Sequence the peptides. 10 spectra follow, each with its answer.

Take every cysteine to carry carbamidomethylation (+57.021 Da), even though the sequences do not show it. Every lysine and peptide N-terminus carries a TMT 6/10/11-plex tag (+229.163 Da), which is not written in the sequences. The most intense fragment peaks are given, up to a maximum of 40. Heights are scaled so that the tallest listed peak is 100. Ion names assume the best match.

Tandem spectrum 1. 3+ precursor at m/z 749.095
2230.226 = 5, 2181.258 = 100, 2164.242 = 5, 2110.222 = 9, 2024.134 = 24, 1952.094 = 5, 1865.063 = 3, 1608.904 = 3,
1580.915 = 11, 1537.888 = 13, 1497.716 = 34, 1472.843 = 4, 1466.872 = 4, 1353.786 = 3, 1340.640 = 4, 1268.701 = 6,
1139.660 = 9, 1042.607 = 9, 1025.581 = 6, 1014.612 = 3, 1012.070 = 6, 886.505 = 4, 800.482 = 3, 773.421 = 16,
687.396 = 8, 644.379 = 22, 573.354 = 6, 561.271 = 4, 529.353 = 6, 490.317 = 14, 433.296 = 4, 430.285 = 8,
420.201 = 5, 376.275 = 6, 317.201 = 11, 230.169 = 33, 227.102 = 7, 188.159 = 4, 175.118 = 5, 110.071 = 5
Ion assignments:
mz,ion
376.275,y1 +K
433.296,y2 +G
490.317,y3 +G
1472.843,y11
317.201,b1 +S
430.285,b2 +L
529.353,b3 +V
644.379,b4 +D
773.421,b5 +E
886.505,b6 +L
1042.607,b7 +R
1139.660,b8 +P
1268.701,b9 +E
1608.904,b12 +IIN
573.354,y4-CH4SO
687.396,y5-CH4SO
800.482,y6-CH4SO
1537.888,y12-CH4SO
1865.063,y15-CH4SO
1025.581,b7-NH3
1014.612,a7
1580.915,a12
230.169,cleaved tag
What it could be:
1. SLVDELRPEIINM(ox)GGK	99%
Intensity explained: 48%
Cleavages seen: 13 of 15
Neutral mass: 2244.263 Da
Residues the ladder does not order: I10-N12

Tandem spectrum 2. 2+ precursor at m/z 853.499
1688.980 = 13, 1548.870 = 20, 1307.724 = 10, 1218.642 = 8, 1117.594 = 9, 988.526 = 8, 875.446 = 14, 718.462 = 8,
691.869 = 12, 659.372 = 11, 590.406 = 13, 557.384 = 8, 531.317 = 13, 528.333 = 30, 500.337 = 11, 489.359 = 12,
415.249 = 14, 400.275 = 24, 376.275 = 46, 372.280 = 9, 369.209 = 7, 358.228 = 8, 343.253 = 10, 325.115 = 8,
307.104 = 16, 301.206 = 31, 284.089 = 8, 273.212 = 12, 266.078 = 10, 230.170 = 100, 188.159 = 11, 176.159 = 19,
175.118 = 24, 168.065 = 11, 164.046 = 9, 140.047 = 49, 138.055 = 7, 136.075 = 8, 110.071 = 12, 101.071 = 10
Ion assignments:
mz,ion
376.275,y1 +K
489.359,y2 +I
590.406,y3 +T
718.462,y4 +Q
301.206,b1 +A
400.275,b2 +V
531.317,b3 +M
659.372,b4 +Q
875.446,b6 +SE
988.526,b7 +I
273.212,a1
372.280,a2
101.071,immonium Q
230.170,cleaved tag
What it could be:
1. AVMQSEIQTIK	99%
Intensity explained: 47%
Cleavages seen: 9 of 10
Neutral mass: 1704.983 Da
Residues the ladder does not order: S5-E6

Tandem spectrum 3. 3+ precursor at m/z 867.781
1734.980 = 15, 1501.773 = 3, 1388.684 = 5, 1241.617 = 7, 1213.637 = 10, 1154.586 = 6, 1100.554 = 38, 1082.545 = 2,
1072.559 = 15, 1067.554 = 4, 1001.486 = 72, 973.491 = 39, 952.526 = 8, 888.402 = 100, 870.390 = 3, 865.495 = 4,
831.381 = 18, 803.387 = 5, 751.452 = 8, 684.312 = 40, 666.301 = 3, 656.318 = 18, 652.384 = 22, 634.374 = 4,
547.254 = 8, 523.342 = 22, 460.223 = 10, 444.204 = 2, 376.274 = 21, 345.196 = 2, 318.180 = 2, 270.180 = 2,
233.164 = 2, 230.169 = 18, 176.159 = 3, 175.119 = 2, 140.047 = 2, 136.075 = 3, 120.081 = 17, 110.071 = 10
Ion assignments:
mz,ion
376.274,y1 +K
523.342,y2 +F
652.384,y3 +E
751.452,y4 +V
865.495,y5 +N
952.526,y6 +S
1067.554,y7 +D
1154.586,y8 +S
1241.617,y9 +S
1388.684,y10 +F
1501.773,y11 +L
345.196,b1 +D
460.223,b2 +D
547.254,b3 +S
684.312,b4 +H
831.381,b5 +F
888.402,b6 +G
1001.486,b7 +L
1100.554,b8 +V
1213.637,b9 +L
634.374,y3-H2O
318.180,y3-NH3 2+
666.301,b4-H2O
870.390,b6-H2O
1082.545,b8-H2O
656.318,a4
803.387,a5
973.491,a7
1072.559,a8
270.180,GLV internal
110.071,immonium H
120.081,immonium F
230.169,cleaved tag
What it could be:
1. DDSHFGLVLFSSDSNVEFK	99%
Intensity explained: 95%
Cleavages seen: 18 of 18
Neutral mass: 2600.321 Da
Residues the ladder does not order: none

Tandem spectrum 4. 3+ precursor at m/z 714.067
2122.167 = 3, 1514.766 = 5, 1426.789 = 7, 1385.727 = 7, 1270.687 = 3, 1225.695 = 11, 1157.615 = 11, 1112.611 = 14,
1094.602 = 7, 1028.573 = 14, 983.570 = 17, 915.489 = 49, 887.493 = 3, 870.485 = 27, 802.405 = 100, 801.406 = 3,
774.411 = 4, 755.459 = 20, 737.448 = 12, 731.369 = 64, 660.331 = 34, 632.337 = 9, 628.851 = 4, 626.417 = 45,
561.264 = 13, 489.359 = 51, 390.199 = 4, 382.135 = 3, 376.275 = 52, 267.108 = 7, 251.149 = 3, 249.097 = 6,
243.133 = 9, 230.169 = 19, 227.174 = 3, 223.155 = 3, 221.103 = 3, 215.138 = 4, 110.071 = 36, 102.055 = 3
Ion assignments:
mz,ion
376.275,y1 +K
489.359,y2 +L
626.417,y3 +H
755.459,y4 +E
870.485,y5 +D
983.570,y6 +L
1112.611,y7 +E
1225.695,y8 +L
390.199,b1 +C
561.264,b3 +GN
660.331,b4 +V
731.369,b5 +A
802.405,b6 +A
915.489,b7 +I
1028.573,b8 +L
1157.615,b9 +E
1385.727,b11 +LD
1514.766,b12 +E
737.448,y4-H2O
1094.602,y7-H2O
632.337,a4
774.411,a6
887.493,a7
215.138,LE-CO internal
223.155,HL-CO internal
227.174,IL internal
243.133,LE internal
249.097,EH-H2O internal
251.149,HL internal
267.108,EH internal
382.135,DEH internal
102.055,immonium E
110.071,immonium H
230.169,cleaved tag
What it could be:
1. CGNVAAILELDEHLK	99%
Intensity explained: 97%
Cleavages seen: 13 of 14
Neutral mass: 2139.179 Da
Residues the ladder does not order: G2-N3

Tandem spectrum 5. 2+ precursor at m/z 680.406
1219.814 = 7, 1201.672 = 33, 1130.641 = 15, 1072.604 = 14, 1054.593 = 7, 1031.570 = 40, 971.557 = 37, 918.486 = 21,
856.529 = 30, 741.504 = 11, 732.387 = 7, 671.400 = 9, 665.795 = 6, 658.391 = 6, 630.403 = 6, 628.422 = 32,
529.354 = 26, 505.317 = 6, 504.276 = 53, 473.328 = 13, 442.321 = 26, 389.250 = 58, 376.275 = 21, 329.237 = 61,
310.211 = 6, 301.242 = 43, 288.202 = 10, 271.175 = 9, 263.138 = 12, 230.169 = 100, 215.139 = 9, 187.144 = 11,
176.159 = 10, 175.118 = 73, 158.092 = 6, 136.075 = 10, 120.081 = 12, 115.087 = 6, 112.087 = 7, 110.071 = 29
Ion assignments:
mz,ion
175.118,y1 +R
288.202,y2 +I
389.250,y3 +T
504.276,y4 +D
732.387,y6 +LD
918.486,y8 +SV
1031.570,y9 +I
329.237,b1 +V
442.321,b2 +I
529.354,b3 +S
628.422,b4 +V
741.504,b5 +L
856.529,b6 +D
971.557,b7 +D
1072.604,b8 +T
158.092,y1-NH3
271.175,y2-NH3
1054.593,b8-H2O
301.242,a1
671.400,precursor-H2O 2+
187.144,TI-CO internal
215.139,TI internal
112.087,immonium R-NH3
230.169,cleaved tag
What it could be:
1. VISVLDDTIR	99%
Intensity explained: 78%
Cleavages seen: 9 of 9
Neutral mass: 1358.797 Da
Residues the ladder does not order: none

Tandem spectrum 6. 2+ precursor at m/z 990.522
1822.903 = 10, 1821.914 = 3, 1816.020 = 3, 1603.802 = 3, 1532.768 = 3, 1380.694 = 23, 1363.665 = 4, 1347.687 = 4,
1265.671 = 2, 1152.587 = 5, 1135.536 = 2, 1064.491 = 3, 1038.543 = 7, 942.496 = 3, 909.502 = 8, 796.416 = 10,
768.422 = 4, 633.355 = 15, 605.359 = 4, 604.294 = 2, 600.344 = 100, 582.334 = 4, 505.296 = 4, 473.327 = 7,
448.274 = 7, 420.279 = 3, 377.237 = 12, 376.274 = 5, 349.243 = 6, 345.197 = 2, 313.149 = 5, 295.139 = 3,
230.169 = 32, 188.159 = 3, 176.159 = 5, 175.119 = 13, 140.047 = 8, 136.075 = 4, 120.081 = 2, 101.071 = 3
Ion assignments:
mz,ion
175.119,y1 +R
600.344,y5
942.496,y8 +NLD
1347.687,y11 +YLE
1532.768,y13 +GQ
1603.802,y14 +A
377.237,b1 +F
448.274,b2 +A
505.296,b3 +G
633.355,b4 +Q
796.416,b5 +Y
909.502,b6 +L
1038.543,b7 +E
1152.587,b8 +N
1265.671,b9 +L
1380.694,b10 +D
582.334,y5-H2O
1363.665,b10-NH3
349.243,a1
420.279,a2
605.359,a4
768.422,a5
295.139,PSQ-H2O internal
313.149,PSQ internal
101.071,immonium Q
120.081,immonium F
136.075,immonium Y
230.169,cleaved tag
What it could be:
1. FAGQYLENLDPSQLR	99%
Intensity explained: 85%
Cleavages seen: 11 of 14
Neutral mass: 1979.029 Da
Residues the ladder does not order: P11-L14

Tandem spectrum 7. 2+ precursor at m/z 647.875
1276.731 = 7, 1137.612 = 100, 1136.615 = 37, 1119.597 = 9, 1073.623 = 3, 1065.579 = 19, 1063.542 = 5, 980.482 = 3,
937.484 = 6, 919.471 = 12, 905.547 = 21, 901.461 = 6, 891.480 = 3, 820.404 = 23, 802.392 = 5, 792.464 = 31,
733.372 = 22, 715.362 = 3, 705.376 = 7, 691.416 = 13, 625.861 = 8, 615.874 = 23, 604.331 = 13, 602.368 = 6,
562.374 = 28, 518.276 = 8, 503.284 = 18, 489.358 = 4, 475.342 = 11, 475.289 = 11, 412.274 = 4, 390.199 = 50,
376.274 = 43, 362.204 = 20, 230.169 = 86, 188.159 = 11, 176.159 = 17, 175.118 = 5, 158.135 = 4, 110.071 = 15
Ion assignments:
mz,ion
376.274,y1 +K
475.342,y2 +V
562.374,y3 +S
691.416,y4 +E
792.464,y5 +T
905.547,y6 +I
390.199,b1 +C
503.284,b2 +I
604.331,b3 +T
733.372,b4 +E
820.404,b5 +S
919.471,b6 +V
715.362,b4-H2O
802.392,b5-H2O
901.461,b6-H2O
362.204,a1
475.289,a2
705.376,a4
891.480,a6
230.169,cleaved tag
What it could be:
1. CITESVK	99%
Intensity explained: 59%
Cleavages seen: 6 of 6
Neutral mass: 1293.735 Da
Residues the ladder does not order: none

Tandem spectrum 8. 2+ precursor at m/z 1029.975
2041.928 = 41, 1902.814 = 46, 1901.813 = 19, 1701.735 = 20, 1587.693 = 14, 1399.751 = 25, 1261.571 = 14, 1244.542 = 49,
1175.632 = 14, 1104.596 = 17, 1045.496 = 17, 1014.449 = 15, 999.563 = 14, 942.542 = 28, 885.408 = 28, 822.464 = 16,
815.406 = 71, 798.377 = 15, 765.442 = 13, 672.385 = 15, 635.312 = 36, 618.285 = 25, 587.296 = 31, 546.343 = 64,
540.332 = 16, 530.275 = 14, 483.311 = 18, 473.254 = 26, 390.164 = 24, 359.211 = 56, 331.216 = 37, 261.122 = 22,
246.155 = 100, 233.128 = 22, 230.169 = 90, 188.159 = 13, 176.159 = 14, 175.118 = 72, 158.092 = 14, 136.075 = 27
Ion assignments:
mz,ion
175.118,y1 +R
246.155,y2 +A
635.312,y5 +PYE
798.377,y6 +Y
885.408,y7 +S
1014.449,y8 +E
1244.542,y10 +TE
359.211,b1 +E
473.254,b2 +N
530.275,b3 +G
587.296,b4 +G
815.406,b6 +ID
1045.496,b8 +TE
1261.571,b10 +ES
158.092,y1-NH3
618.285,y5-NH3
331.216,a1
233.128,YP-CO internal
261.122,YP internal
390.164,PYE internal
136.075,immonium Y
230.169,cleaved tag
What it could be:
1. ENGGIDTEESYPYEAR	99%
Intensity explained: 66%
Cleavages seen: 11 of 15
Neutral mass: 2057.935 Da
Residues the ladder does not order: I5-D6, T7-E8, P12-E14

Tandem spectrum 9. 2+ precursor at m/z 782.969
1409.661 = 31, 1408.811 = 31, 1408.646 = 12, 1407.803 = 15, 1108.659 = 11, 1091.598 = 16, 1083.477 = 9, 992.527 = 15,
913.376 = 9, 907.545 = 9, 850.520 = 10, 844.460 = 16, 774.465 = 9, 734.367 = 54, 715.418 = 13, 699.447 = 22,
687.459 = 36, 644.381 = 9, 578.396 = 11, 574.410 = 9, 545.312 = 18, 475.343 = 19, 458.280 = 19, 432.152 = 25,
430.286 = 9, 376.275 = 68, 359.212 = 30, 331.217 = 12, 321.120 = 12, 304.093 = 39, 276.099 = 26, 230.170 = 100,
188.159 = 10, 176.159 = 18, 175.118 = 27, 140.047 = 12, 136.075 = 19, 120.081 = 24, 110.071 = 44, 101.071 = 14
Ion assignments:
mz,ion
376.275,y1 +K
475.343,y2 +V
574.410,y3 +V
850.520,y5 +EF
359.212,b1 +E
458.280,b2 +V
545.312,b3 +S
644.381,b4 +V
715.418,b5 +A
844.460,b6 +E
331.217,a1
430.286,a2
120.081,immonium F
230.170,cleaved tag
What it could be:
1. EVSVAEFVVK	99%
Intensity explained: 40%
Cleavages seen: 9 of 9
Neutral mass: 1563.923 Da
Residues the ladder does not order: none

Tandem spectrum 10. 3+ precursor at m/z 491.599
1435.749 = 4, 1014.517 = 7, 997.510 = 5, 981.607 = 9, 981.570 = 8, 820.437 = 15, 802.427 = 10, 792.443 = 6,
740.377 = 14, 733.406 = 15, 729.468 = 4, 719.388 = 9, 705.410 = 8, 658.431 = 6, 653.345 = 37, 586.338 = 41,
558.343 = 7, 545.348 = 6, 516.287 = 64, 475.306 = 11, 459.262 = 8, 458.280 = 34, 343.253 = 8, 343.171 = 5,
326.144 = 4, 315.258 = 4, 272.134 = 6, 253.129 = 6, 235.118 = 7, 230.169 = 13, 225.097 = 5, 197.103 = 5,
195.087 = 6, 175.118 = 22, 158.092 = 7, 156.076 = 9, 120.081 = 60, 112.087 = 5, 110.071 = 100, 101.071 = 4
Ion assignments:
mz,ion
175.118,y1 +R
459.262,y4 +VAN
516.287,y5 +G
653.345,y6 +H
740.377,y7 +S
343.253,b1 +I
458.280,b2 +D
586.338,b3 +Q
733.406,b4 +F
820.437,b5 +S
1014.517,b7 +HG
158.092,y1-NH3
272.134,y2-NH3
343.171,y3-NH3
802.427,b5-H2O
315.258,a1
558.343,a3
705.410,a4
792.443,a5
195.087,HG internal
197.103,SH-CO internal
225.097,SH internal
101.071,immonium Q
110.071,immonium H
112.087,immonium R-NH3
120.081,immonium F
230.169,cleaved tag
What it could be:
1. IDQFSHGVANR	99%
Intensity explained: 85%
Cleavages seen: 8 of 10
Neutral mass: 1471.775 Da
Residues the ladder does not order: V8-N10

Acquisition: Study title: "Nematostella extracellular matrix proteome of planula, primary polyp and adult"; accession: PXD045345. The sample analysed here came from Nematostella vectensis. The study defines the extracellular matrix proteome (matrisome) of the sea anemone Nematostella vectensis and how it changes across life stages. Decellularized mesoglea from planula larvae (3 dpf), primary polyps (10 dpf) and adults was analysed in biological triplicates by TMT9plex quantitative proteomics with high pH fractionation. Digestion enzyme: trypsin. Spectra were acquired on Q Exactive.